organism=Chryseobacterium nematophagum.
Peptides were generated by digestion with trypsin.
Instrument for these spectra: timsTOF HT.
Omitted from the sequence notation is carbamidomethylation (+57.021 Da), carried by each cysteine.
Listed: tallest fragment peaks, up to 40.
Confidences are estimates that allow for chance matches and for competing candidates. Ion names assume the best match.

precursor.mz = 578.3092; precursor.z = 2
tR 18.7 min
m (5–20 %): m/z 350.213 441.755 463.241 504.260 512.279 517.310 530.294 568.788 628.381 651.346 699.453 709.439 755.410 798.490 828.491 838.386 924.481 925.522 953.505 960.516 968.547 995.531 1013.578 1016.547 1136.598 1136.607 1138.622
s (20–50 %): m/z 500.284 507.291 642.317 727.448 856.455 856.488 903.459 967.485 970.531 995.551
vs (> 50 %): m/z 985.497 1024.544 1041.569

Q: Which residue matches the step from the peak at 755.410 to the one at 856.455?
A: The two peaks differ by 101.045; this matches threonine (T), residue mass 101.048.

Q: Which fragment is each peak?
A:
mz,ion
985.497,y9
856.455,y8
967.485,y9-H2O
642.317,y6
755.410,y7
651.346,b6

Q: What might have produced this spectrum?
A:
1. AVETIHATEGK - very high, 99%

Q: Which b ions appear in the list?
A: b6.